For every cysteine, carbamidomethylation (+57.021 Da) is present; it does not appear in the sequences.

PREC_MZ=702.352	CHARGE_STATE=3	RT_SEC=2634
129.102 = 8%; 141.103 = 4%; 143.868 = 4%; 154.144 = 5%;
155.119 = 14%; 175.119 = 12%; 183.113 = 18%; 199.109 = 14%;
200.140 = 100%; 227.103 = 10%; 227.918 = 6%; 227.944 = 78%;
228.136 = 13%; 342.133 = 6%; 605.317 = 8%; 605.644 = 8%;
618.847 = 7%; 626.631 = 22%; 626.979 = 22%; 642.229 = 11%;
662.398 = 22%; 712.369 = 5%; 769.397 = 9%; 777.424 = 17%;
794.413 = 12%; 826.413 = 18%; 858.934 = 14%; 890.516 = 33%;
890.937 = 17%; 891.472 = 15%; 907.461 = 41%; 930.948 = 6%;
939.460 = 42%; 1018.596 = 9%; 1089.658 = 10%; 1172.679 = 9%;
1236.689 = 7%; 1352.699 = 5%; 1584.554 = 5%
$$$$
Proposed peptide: NIPEDNADM[Oxidation]AKLDFNLIR [secure, 99%]
PTMs: oxidation on M9
Monoisotopic mass: 2104.0259 Da
Explained intensity: 63%
Cleavages seen: 10 of 17
From protein: Bifunctional purine biosynthesis protein ATIC (Atic, G5BHR5)
Species: Heterocephalus glaber
Precursor neutral mass: 2104.034 Da
Marked peaks:
175.12 y1 +R
662.40 y5
777.42 y6 +D
890.52 y7 +L
1018.60 y8 +K
1089.66 y9 +A
1236.69 y10 +M[Oxidation]
618.85 y10++
826.41 y14++
890.94 y15++ +E
939.46 y16++ +P
228.14 b2 +NI
1172.68 y10-CH4SO
794.41 y14-CH4SO++
858.93 y15-CH4SO++
907.46 y16-CH4SO++
930.95 y16-NH3++
200.14 a2
199.11 int. PE-CO
227.10 int. PE
342.13 int. PED

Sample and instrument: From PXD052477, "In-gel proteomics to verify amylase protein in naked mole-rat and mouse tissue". The study's record names Mus musculus and Heterocephalus glaber. Conditions of this sample: extract: in-gel tryptic digest. Protease used: trypsin. Instrument: Orbitrap Exploris 480, HCD.